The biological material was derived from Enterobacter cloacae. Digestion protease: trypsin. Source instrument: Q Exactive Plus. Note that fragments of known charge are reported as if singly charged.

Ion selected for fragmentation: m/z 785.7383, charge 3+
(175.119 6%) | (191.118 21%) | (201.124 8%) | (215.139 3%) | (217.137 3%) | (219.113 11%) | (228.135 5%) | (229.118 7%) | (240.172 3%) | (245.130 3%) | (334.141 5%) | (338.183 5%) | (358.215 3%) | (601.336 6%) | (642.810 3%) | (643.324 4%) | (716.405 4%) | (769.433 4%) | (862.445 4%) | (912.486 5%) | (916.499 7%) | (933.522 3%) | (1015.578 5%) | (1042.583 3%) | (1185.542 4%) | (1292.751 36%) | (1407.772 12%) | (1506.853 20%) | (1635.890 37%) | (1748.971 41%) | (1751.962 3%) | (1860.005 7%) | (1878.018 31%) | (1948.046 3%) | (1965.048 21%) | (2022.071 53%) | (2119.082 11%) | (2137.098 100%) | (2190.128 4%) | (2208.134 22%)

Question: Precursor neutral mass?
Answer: Multiplying (m/z − 1.00728) by 3 gives a neutral mass of 2354.193 Da.

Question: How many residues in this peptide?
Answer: Its length is 21 residues.

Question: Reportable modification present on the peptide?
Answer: No, there is none to report.

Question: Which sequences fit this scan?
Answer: FADGSELEVDFIVFSTGIRPR, probability 99%

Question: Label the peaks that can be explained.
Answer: 175.119 = y1, 191.118 = a2, 201.124 = int EV-CO, 219.113 = b2, 229.118 = int EV, 334.141 = b3, 769.433 = y7-NH3, 916.499 = y8-NH3, 933.522 = y8, 1015.578 = y9-NH3, 1292.751 = y11, 1407.772 = y12, 1506.853 = y13, 1635.890 = y14, 1748.971 = y15, 1860.005 = y16-H2O, 1878.018 = y16, 1965.048 = y17, 2022.071 = y18, 2119.082 = y19-H2O, 2137.098 = y19, 2190.128 = y20-H2O, 2208.134 = y20

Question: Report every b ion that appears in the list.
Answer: b2 and b3.

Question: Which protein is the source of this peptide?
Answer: Nitrite reductase (NAD(P)H) (DA103_21415, A0A2T4XUN3), residues 226 to 246 (shared; other genes: 11).

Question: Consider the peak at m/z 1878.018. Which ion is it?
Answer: The peak at m/z 1878.018 is y16: the last 16 residues (ELEVDFIVFSTGIRPR), charge 1+.